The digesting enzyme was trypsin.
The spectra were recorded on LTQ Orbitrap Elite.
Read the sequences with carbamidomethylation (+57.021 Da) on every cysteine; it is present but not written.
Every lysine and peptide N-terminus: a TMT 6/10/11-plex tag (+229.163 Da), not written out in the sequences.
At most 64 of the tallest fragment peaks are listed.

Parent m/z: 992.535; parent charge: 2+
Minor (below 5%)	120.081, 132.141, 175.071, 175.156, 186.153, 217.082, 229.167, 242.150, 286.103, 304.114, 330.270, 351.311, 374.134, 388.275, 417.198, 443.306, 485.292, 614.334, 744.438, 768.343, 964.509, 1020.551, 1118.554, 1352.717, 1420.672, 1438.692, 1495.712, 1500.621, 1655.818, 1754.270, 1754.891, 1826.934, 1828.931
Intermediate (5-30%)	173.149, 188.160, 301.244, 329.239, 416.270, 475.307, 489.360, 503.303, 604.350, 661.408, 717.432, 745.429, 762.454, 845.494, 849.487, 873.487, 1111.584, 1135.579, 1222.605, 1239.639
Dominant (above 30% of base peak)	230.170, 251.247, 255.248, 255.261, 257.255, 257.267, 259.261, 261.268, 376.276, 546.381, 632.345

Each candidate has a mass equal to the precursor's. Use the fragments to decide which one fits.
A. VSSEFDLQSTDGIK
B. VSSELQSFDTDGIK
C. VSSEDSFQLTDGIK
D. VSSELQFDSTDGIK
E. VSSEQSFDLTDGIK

Answer: D, VSSELQFDSTDGIK. Tally of matched b and y ions: 16 for A, 18 for B, 14 for C, 22 for D and 14 for E.

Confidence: 99%
Fragment matches: imm(F) = 120.081, tag ion = 230.170, SSE-H2O internal = 286.103, a1 = 301.244, SSE internal = 304.114, b1 = 329.239, y1 = 376.276, a2 = 388.275, b2 = 416.270, SSEL internal = 417.198, a3 = 475.307, b3-H2O = 485.292, y2 = 489.360, b3 = 503.303, y3 = 546.381, a4 = 604.350, b4-H2O = 614.334, b4 = 632.345, y4 = 661.408, a5 = 717.432, y5-H2O = 744.438, b5 = 745.429, y5 = 762.454, a6 = 845.494, y6 = 849.487, b6 = 873.487, y7 = 964.509, b7 = 1020.551, y8 = 1111.584, b8-NH3 = 1118.554, b8 = 1135.579, b9 = 1222.605, y9 = 1239.639, y10 = 1352.717, b11-H2O = 1420.672, b11 = 1438.692, b12 = 1495.712, y13 = 1655.818